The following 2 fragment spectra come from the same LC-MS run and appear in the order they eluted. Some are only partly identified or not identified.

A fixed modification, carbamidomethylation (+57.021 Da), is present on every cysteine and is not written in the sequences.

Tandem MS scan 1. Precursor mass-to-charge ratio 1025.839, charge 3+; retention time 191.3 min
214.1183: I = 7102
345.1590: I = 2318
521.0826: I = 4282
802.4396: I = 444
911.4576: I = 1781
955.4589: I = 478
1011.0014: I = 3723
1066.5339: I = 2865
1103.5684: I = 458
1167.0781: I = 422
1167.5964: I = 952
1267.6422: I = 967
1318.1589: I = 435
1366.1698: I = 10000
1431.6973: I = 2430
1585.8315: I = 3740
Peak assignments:
- 1066.5339: y8
- 1011.0014: y17^2+
- 1167.0781: y20^2+ +QAL
- 1366.1698: y24^2+
- 1431.6973: y25^2+ +M
- 214.1183: b2 +NV
- 345.1590: b3 +M
First choice: NVMPTAEQALPGRDTPMSLPEFHYVFK - toss-up

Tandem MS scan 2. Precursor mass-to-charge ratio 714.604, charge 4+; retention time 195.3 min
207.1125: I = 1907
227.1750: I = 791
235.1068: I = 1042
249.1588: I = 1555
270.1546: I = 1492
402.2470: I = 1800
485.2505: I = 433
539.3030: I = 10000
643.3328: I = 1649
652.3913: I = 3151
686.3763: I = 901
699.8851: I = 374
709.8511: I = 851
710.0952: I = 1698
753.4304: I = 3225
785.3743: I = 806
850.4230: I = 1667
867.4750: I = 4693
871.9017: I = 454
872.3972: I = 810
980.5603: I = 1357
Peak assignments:
- 402.2470: y3 +NLR
- 539.3030: y4 +H
- 270.1546: y4^2+
- 652.3913: y5 +I
- 753.4304: y6 +T
- 867.4750: y7 +N
- 980.5603: y8 +L
- 235.1068: b2 +AY
- 485.2505: b4 +LH
- 850.4230: b7 +HLD
- 207.1125: a2
- 710.0952: precursor-H2O^4+
First choice: AYLHHLDKCGEM(ox)LGSM(ox)LNTIHNLR - very likely
Elemental formula: C121H195N37O37S3
Share of listed intensity explained: 80%
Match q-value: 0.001
Protein match: Queuine tRNA-ribosyltransferase (tgt, A0A9X8HHZ8)
Residues: 317-340
Organism: Pseudomonas putida
Order taken from the database: A1-Y2, L3-H4, H5-D7, K8-M16, N22-R24

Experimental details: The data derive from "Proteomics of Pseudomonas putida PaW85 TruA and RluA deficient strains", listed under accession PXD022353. The sample material stems from Pseudomonas putida KT2440. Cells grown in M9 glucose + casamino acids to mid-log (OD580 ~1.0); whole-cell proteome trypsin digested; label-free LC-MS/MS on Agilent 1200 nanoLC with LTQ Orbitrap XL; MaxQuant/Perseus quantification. Sample conditions: strain: PaW85 (KT2440 isogenic); material: whole cells; genotype: wild type; medium: M9 glucose + casamino acids; time: mid-log phase. The peptides result from digestion with trypsin. The experiment used LTQ Orbitrap XL as its mass spectrometer.